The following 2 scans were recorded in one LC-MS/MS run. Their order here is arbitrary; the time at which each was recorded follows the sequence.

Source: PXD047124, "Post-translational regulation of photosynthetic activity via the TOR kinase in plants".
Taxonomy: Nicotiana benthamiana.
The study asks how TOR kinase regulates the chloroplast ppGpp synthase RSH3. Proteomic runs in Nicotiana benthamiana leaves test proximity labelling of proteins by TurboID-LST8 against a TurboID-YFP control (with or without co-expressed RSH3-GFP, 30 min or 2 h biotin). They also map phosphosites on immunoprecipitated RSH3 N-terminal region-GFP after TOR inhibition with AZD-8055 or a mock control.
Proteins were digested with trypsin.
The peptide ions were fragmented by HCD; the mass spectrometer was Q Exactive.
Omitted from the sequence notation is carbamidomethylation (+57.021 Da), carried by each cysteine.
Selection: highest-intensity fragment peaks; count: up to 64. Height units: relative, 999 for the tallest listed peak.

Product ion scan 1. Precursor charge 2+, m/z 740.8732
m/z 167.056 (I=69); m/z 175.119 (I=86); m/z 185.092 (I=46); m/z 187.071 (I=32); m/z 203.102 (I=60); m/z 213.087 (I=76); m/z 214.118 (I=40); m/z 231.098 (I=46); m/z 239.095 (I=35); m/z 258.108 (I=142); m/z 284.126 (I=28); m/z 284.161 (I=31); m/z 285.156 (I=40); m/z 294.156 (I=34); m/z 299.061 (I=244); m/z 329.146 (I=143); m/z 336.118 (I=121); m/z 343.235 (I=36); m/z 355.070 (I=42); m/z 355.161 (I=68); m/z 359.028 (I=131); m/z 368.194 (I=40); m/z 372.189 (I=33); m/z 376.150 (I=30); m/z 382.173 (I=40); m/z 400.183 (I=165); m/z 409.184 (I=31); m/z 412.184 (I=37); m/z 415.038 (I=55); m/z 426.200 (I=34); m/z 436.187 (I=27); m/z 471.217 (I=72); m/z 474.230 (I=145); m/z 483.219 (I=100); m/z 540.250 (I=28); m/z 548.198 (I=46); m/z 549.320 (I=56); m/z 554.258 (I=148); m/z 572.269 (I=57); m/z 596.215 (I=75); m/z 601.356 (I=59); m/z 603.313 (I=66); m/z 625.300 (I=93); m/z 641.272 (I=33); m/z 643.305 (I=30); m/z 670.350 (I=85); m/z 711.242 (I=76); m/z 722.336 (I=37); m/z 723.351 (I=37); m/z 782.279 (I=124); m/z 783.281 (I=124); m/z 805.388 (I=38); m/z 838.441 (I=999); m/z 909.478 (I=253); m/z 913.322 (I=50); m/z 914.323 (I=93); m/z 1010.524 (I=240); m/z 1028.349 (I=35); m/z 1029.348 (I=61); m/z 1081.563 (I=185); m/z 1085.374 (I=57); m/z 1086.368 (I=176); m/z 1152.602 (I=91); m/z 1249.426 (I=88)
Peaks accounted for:
175.119  y1
185.092  int PS
187.071  b2
214.118  int AAA
258.108  b3
284.161  int VPS
285.156  int AAAA
329.146  b4
372.189  a5
382.173  b5-H2O
400.183  b5
471.217  b6
474.230  y4
554.258  b7-H2O
572.269  b7
603.313  y13-H2O++
625.300  b8-H2O
643.305  b8
670.350  y6
838.441  y8
909.478  y9
1010.524  y10
1081.563  y11
1152.602  y12
Proposed peptide: ADAAAATAPAPVPSDR
Est. probability: 99%
Other candidates: none in contention
tR = 16.7 min

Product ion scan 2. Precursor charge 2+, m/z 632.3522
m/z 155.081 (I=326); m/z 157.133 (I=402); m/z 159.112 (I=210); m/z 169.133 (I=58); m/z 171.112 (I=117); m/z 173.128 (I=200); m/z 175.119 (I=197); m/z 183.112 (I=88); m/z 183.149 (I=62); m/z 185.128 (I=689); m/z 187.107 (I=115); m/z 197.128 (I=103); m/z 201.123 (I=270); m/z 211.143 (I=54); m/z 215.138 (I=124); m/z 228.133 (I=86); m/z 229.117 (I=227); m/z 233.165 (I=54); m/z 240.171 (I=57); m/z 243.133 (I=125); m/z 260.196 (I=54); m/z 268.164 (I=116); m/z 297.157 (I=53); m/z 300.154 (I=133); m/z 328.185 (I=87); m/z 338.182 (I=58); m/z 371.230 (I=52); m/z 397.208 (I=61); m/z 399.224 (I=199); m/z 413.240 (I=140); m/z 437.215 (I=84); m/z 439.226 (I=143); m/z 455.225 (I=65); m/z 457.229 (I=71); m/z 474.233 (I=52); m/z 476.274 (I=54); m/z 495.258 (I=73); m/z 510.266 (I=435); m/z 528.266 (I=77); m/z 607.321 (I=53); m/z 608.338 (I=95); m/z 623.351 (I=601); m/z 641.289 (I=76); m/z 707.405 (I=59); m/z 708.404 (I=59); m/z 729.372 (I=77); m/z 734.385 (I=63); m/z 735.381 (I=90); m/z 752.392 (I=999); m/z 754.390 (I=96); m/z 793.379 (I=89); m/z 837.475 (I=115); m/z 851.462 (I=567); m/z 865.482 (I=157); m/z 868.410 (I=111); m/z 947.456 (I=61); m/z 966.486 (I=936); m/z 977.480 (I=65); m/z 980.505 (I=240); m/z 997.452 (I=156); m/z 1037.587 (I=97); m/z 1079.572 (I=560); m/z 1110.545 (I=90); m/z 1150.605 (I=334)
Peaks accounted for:
157.133  a2
175.119  y1
185.128  b2
201.123  int LD-CO
215.138  int EI-CO
229.117  int LD
243.133  int EI
300.154  int ALD
328.185  int LDV
338.182  y2
399.224  int ALDV
413.240  b4
439.226  y3
457.229  int LDVE
510.266  y4
623.351  y5
734.385  y6-H2O
752.392  y6
851.462  y7
966.486  y8
1079.572  y9
1150.605  y10
Proposed peptide: LALDVEIATYR
Est. probability: 90%
Other candidates: none in contention
tR = 36.4 min